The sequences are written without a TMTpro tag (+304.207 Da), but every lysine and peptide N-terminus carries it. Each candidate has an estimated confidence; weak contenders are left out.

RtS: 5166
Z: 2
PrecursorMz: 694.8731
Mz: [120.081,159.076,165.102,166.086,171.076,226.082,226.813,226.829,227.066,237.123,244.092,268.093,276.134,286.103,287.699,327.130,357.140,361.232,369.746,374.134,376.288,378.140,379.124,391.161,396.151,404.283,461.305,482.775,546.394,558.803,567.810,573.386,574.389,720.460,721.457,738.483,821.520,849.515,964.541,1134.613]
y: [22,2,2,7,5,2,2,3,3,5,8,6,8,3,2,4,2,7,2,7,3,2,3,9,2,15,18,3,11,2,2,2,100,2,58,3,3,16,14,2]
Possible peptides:
1. VGLFQDTSAF: 99%
Modifications: only the fixed ones
Chemical formula: C58[13C]7H98N12[15N]2O19
Matched intensity: 81%
Bonds covered: 8 of 9
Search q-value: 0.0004
Order not fixed by the main ion series: T7-S8
Assignments:
mz,ion
120.081,imm F
159.076,internal SA
166.086,y1
237.123,y2
244.092,internal QD
276.134,internal FQ
376.288,a1
391.161,internal FQD
404.283,b1
461.305,b2
546.394,a3
574.389,b3
721.457,b4
821.520,a5
849.515,b5
964.541,b6
1134.613,b8-H2O

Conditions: Digestion was done with trypsin. The data come from Orbitrap Fusion Lumos.